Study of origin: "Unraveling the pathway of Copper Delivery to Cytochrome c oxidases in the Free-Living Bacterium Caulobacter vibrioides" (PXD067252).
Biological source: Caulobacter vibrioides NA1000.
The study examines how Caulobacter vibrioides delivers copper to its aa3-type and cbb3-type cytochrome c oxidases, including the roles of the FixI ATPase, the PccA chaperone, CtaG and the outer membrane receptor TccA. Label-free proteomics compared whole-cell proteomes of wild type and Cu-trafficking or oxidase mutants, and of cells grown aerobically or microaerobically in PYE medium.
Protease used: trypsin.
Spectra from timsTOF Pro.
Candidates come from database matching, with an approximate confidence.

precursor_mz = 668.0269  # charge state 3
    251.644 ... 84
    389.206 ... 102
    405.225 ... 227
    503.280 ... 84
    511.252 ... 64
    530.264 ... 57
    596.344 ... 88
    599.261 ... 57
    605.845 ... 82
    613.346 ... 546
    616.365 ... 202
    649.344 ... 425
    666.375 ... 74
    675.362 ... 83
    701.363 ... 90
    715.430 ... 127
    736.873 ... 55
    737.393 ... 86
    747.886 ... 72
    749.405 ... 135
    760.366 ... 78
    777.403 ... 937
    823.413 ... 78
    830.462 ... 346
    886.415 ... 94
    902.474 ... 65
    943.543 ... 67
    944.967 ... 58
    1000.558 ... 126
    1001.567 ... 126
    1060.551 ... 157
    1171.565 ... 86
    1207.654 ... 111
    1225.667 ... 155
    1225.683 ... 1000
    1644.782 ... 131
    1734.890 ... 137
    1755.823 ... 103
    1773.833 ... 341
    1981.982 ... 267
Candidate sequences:
- RFTPFQPQGLDVIDLGAK	high
Modifications: none; Formula: C92H144N24O26; Theoretical neutral mass: 2001.0684 Da; Precursor mass error: -4.7 ppm; Matched intensity: 67%; Bonds covered: 10 of 17; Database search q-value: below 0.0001; Source protein: Transcription-repair-coupling factor (mfd, A0A0H3C9F5); Residues: 342-359; Species: Caulobacter vibrioides
Interpreted peaks: 503.280 y5; 616.365 y6; 715.430 y7; 830.462 y8; 943.543 y9; 1000.558 y10; 1225.683 y12; 613.346 y12²⁺; 405.225 b3; 251.644 b4²⁺; 649.344 b5; 777.403 b6; 389.206 b6²⁺; 530.264 b9²⁺; 1207.654 y12-H2O; 760.366 b6-NH3; 749.405 a6; 511.252 int. PQGLD; 1001.567 y10 M+1